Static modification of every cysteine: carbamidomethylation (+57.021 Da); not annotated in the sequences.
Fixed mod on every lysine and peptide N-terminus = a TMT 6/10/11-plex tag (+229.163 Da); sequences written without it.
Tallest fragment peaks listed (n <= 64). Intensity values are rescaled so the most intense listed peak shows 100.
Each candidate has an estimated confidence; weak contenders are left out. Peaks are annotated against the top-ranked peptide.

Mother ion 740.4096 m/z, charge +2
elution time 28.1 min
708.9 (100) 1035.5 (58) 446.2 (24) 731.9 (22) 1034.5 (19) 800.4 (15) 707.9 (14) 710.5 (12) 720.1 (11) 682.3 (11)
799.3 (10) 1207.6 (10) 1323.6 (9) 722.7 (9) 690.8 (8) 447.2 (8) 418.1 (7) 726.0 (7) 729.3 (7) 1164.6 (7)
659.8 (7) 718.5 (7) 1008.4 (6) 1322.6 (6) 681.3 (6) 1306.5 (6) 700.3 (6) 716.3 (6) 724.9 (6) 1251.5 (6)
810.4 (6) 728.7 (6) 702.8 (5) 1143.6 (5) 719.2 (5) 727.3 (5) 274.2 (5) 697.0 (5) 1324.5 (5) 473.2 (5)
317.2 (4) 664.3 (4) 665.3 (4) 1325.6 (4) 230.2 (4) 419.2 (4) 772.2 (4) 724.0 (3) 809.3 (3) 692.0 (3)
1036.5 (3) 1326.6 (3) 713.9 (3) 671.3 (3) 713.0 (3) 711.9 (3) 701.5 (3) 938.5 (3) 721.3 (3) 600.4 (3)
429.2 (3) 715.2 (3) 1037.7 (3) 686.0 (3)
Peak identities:
681.3	y7
809.3	y9
1034.5	y12
446.2	b2
600.4	b4
671.3	b5
799.3	b7
664.3	y7-17
710.5	b6-18
418.1	a2
700.3	a6
447.2	b2 iso1
Top candidate: SEPGAGAPPAVAAR [90%]
Modifications: only the fixed ones; Cleavages seen: 4 of 13; Stretches of unproven order: S1-E2, P3-G4, G6-A7, P8-R14

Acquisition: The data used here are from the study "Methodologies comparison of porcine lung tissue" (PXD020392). Sample organism: Sus scrofa domesticus. Sample conditions: material: lung tissue; tmt mix: control and hydrogen sulfide inhalation lung samples; fraction: fraction 4. Proteolysis: trypsin. Fragmentation was carried out by CID, with Orbitrap Fusion Lumos as the instrument. Low-resolution MS/MS; allow 0.5 m/z on fragment masses.